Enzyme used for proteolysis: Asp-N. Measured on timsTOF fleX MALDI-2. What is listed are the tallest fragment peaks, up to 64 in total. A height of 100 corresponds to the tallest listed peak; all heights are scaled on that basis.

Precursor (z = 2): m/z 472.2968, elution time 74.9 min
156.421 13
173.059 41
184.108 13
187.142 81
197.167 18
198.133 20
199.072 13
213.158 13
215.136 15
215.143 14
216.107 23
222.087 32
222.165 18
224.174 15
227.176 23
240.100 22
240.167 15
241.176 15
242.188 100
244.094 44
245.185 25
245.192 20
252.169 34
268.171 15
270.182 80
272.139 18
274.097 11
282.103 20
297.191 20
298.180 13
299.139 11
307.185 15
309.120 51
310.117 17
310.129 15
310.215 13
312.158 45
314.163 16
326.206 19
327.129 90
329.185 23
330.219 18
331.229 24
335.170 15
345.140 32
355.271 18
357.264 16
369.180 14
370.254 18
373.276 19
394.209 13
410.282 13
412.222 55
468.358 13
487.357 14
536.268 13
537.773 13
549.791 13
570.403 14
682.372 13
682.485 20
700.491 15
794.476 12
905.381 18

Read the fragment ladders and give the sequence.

The precursor sits at m/z 472.2968 with charge 2+, so the neutral mass is 942.579 Da.

With water plus a proton (19.018) as the starting point, the y ladder from the C-terminus reads:
y2 245.185: +226.167 = possibly L/I + L/I
y3 373.276: +128.091 = K
y(n) 700.491: +327.215 = an unread stretch
From the end of the y ladder to the whole peptide (MH+): 243.10 = maybe D + Q, or E + N, or G + W; order not shown

From the N-terminus, the b series, with one proton (1.007) as its origin:
b2 173.059: +172.052 = maybe D + G; order not shown
b3 244.094: +71.035 = A
b4 345.140: +101.046 = T

The complement of y 373.276 lies 226.18 from b 345.140: possibly L/I + L/I

What the steps support is <172.052>AT<226.18>K<226.167>; they leave the rest open.

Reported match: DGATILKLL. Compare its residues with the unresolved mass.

172.052 = DG (calculated 172.048)
226.18 = IL (calculated 226.168)
226.167 = LL (calculated 226.168)
Whole peptide: calculated 942.575 Da, measured 942.579.

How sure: 99%
Annotation:
* 173.059 = b2
* 227.176 = y2-H2O
* 244.094 = b3
* 245.185 = y2
* 327.129 = b4-H2O
* 345.140 = b4
* 355.271 = y3-H2O
* 373.276 = y3
* 682.372 = b7-NH3
* 682.485 = y6-H2O
* 700.491 = y6
* 794.476 = b8-H2O